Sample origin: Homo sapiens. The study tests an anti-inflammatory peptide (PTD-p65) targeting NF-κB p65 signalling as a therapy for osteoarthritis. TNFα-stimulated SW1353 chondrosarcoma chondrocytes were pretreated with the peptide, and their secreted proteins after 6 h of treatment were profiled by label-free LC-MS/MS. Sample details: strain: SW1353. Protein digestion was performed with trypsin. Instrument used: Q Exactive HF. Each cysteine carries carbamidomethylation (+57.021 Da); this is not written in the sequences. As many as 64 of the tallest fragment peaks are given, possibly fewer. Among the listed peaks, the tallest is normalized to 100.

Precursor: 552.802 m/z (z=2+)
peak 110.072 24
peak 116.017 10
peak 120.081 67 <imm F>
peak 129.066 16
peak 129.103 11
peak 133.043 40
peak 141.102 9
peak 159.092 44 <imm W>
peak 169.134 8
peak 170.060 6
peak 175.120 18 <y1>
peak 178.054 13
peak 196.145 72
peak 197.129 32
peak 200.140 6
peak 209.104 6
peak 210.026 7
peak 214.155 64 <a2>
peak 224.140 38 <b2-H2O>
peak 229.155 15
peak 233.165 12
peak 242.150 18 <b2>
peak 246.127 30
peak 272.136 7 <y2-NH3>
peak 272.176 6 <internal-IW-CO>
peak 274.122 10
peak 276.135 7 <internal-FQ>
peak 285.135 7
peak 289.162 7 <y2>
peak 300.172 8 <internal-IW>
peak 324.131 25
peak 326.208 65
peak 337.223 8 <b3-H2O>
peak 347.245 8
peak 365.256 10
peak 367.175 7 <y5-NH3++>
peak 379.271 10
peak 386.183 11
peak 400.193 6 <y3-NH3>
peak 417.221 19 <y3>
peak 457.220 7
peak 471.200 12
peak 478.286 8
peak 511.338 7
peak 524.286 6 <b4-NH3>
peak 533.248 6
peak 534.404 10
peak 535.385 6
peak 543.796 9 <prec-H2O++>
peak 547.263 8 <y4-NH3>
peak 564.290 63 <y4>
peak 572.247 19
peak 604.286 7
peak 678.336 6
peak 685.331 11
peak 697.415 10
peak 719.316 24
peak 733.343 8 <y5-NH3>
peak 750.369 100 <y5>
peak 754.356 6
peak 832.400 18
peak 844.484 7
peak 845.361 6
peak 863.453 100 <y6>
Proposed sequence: IQIWFQNR
Certainty: possible, 45%
Other candidates: IQLWFQNR (possible, 45%); QIIWFQNR (unlikely, 5%)